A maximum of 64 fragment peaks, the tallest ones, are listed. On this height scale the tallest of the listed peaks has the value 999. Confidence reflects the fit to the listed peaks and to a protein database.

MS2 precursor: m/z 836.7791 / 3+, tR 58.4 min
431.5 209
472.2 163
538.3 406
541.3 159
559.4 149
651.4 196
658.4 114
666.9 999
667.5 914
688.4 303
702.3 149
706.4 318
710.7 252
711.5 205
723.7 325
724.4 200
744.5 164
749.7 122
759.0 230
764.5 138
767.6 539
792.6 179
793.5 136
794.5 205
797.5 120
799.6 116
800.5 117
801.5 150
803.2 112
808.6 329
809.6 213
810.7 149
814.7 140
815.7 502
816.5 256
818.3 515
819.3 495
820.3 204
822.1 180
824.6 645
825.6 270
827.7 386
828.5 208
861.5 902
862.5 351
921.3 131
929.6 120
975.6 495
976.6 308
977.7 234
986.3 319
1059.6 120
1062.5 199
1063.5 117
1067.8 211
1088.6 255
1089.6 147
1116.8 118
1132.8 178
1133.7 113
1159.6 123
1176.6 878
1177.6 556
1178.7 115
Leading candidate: MLSLFHSVFNPM(+15.99)LNPLIYSLR
How sure: 99%
PTMs: oxidation on M12
Molecular formula: C117H182N28O29S2
Calculated mass: 2507.3069 Da
Explained intensity: 48%
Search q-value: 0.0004
Assigned peaks:
m/z 431.5: y7^2
m/z 538.3: y4
m/z 651.4: y5
m/z 666.9: y11^2
m/z 723.7: y12^2
m/z 764.5: y6
m/z 767.6: b13^2
m/z 797.5: y13^2
m/z 824.6: b14^2
m/z 861.5: y7
m/z 862.5: y7 iso1
m/z 929.6: b16^2
m/z 975.6: y8
m/z 976.6: y8 iso1
m/z 986.3: b17^2
m/z 1062.5: b9
m/z 1063.5: b9 iso1
m/z 1067.8: b18^2
m/z 1088.6: y9
m/z 1089.6: y9 iso1
m/z 1132.8: y19^2
m/z 1176.6: b10
m/z 1177.6: b10 iso1

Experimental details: Sample conditions: run type: standard; material: synthetic tryptic peptide pool. Peptides were fragmented with CID and the spectra were recorded on Orbitrap Fusion ETD. MS2 resolution: low (0.5 m/z tolerance). Material: synthetic peptides.